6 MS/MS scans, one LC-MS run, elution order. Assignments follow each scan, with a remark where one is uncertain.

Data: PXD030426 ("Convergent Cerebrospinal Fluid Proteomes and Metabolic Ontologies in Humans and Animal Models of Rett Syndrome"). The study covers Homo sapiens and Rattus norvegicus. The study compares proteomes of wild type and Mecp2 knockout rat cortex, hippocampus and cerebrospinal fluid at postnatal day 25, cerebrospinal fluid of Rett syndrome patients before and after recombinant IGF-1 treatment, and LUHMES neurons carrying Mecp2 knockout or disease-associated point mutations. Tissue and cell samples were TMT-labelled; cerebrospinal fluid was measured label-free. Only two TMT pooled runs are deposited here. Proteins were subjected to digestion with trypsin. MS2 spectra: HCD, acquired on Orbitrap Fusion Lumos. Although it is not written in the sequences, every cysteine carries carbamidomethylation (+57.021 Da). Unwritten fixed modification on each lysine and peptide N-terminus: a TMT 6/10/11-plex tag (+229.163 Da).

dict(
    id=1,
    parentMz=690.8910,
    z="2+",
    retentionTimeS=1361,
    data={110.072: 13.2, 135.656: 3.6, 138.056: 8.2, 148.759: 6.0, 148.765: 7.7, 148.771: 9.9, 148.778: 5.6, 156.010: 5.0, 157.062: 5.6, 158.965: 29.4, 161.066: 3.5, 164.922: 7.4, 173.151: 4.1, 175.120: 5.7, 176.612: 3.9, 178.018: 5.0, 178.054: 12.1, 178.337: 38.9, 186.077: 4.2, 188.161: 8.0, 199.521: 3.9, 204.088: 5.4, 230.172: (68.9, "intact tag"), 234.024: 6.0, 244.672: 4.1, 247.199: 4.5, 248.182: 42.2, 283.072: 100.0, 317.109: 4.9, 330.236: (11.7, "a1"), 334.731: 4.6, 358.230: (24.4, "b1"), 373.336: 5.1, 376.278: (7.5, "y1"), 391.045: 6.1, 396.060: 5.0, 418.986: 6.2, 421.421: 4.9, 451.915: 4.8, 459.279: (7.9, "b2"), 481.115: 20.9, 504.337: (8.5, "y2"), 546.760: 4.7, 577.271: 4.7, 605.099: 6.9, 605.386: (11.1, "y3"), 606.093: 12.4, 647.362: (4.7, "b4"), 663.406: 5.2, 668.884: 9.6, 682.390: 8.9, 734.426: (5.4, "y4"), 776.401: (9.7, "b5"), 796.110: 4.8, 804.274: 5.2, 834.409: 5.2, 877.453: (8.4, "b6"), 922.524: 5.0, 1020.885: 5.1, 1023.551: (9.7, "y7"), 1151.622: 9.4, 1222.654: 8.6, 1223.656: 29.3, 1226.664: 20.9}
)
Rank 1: QTTSETQK (80%)
Precursor neutral mass: 1379.767 Da

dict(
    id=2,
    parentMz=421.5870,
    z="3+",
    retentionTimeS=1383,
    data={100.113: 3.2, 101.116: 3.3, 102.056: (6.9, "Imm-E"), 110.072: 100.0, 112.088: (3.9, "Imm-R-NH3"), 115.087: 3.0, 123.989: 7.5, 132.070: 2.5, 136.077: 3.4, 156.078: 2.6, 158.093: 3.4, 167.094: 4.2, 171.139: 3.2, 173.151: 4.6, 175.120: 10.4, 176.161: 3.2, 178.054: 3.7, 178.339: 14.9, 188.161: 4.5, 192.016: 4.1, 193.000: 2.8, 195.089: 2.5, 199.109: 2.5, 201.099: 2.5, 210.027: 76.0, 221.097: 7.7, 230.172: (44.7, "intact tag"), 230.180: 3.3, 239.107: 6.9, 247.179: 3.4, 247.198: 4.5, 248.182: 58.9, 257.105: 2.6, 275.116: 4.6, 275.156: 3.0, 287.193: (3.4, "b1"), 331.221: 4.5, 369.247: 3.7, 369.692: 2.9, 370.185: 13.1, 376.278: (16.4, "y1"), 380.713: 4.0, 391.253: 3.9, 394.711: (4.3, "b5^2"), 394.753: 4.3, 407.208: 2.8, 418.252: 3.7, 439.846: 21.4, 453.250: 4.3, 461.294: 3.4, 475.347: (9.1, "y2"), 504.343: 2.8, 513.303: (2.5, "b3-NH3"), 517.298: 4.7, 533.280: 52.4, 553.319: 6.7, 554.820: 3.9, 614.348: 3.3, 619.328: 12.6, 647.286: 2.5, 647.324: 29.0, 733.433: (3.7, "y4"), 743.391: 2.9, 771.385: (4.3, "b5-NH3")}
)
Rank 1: GSREEVK (60%)
Precursor neutral mass: 1261.739 Da

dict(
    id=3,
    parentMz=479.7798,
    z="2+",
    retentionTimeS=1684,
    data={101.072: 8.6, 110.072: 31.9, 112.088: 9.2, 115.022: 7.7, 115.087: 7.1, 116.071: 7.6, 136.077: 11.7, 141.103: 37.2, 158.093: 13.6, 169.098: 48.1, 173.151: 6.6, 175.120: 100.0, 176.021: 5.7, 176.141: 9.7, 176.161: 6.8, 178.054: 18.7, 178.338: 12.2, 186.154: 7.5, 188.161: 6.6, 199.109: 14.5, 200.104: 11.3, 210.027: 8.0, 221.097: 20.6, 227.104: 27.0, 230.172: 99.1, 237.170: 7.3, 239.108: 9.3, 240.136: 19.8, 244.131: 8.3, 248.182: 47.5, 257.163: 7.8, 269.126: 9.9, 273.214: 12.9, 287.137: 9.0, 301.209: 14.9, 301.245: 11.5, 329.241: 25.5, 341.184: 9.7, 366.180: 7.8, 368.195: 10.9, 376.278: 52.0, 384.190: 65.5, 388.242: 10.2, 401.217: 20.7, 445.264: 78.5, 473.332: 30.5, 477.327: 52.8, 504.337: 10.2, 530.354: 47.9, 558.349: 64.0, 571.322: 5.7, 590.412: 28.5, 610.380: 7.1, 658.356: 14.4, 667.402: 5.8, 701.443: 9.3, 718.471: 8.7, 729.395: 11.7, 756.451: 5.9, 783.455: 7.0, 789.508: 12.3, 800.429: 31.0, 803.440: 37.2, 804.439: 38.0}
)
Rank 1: unknown
Precursor neutral mass: 957.545 Da

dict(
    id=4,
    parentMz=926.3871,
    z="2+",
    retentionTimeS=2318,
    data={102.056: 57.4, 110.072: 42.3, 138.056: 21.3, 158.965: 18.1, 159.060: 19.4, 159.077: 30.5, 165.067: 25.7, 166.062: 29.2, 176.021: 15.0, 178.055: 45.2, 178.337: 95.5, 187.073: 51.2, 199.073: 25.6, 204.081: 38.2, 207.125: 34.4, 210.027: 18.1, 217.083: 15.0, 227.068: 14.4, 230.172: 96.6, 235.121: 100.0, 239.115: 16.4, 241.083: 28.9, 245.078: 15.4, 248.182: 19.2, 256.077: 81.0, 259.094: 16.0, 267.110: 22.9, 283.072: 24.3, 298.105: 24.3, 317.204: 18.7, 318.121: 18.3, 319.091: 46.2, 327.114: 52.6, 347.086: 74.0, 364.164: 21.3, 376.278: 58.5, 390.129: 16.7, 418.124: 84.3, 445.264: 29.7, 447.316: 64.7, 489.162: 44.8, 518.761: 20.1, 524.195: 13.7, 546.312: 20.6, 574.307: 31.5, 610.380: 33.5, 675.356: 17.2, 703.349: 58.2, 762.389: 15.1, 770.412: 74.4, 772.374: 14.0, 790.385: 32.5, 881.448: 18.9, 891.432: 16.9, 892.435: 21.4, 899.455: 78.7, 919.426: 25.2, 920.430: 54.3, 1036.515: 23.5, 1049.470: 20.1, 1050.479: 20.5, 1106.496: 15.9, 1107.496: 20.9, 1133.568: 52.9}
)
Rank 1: unidentified
Precursor neutral mass: 1850.760 Da

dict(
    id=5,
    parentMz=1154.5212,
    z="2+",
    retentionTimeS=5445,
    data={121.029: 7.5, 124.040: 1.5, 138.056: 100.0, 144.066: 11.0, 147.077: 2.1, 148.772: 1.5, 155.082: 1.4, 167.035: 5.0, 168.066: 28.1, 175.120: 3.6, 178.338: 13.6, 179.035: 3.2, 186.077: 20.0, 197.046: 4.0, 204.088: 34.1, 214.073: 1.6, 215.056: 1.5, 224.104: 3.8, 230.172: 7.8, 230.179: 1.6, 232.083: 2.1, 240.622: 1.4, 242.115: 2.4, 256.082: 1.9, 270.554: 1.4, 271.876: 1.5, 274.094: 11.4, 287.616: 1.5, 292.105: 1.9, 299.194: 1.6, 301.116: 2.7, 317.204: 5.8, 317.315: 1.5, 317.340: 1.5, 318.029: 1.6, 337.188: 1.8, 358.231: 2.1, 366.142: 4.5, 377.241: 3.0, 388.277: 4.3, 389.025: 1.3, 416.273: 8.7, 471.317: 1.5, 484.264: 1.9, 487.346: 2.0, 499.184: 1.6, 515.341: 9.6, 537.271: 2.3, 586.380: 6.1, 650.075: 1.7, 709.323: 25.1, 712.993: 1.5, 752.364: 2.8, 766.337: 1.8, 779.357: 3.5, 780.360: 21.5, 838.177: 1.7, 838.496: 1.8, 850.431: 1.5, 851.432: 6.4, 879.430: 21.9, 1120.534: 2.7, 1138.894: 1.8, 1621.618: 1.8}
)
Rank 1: unknown
Precursor neutral mass: 2307.028 Da

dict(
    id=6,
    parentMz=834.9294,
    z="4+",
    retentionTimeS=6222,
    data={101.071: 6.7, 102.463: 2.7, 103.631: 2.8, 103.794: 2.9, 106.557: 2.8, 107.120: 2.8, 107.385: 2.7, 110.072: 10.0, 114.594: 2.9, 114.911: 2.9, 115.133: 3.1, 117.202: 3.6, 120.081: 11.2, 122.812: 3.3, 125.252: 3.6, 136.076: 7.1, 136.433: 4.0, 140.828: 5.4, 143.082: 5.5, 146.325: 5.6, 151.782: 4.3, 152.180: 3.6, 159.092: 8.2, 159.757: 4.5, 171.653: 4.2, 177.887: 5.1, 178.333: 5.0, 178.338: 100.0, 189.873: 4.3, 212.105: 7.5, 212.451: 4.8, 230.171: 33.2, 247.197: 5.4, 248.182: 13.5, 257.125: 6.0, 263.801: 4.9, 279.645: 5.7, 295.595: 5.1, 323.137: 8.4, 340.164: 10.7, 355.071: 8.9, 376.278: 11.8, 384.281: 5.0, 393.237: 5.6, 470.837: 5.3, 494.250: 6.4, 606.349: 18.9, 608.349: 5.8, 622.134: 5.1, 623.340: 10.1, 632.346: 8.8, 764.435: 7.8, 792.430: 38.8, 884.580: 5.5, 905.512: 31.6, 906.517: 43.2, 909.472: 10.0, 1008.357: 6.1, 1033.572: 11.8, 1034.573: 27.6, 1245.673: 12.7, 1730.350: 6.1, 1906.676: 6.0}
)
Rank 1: not identified
Precursor neutral mass: 3335.688 Da